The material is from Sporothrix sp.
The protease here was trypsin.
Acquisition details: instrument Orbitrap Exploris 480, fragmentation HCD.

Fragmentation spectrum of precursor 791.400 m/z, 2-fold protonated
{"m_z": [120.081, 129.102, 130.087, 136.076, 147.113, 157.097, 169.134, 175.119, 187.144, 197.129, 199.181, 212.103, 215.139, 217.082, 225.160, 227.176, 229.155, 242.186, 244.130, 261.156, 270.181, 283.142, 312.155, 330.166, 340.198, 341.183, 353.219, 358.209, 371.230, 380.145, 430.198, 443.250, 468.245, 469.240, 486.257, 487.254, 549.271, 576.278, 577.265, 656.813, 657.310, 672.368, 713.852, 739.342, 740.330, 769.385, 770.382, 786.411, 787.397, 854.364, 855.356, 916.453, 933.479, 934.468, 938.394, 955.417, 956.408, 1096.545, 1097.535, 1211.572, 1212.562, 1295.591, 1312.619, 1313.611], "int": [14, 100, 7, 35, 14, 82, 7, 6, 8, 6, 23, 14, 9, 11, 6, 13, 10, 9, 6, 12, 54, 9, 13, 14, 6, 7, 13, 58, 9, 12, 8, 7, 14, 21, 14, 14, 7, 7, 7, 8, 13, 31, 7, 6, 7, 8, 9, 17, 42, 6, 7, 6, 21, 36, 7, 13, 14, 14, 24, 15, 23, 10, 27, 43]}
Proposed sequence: [Carbamyl]-LITDYFNGKEPNK
Probability: 90%
Also possible: n/a
Modified residues: carbamylation on the N-terminus
Calculated monoisotopic mass: 1580.7835 Da
Intensity explained: 67%
Measured neutral mass: 1580.785 Da
Fragment ions: 120.08 (imm F) | 129.10 (a1) | 130.09 (y1-NH3) | 136.08 (imm Y) | 147.11 (y1) | 157.10 (b1) | 187.14 (internal IT-CO) | 197.13 (internal IT-H2O) | 212.10 (internal PN) | 215.14 (internal IT) | 217.08 (internal TD) | 242.19 (a2) | 244.13 (y2-NH3) | 261.16 (y2) | 270.18 (b2) | 312.16 (internal ITD-H2O) | 330.17 (internal ITD) | 340.20 (y3-H2O) | 341.18 (y3-NH3) | 353.22 (b3-H2O) | 358.21 (y3) | 371.23 (b3) | 380.15 (internal TDY) | 468.25 (b4-H2O) | 469.24 (y4-H2O) | 486.26 (b4) | 487.25 (y4) | 656.81 (y11^2) | 672.37 (y6) | 769.39 (y7-NH3) | 786.41 (y7) | 916.45 (y8-NH3) | 933.48 (y8) | 1096.55 (y9) | 1211.57 (y10) | 1295.59 (y11-NH3) | 1312.62 (y11)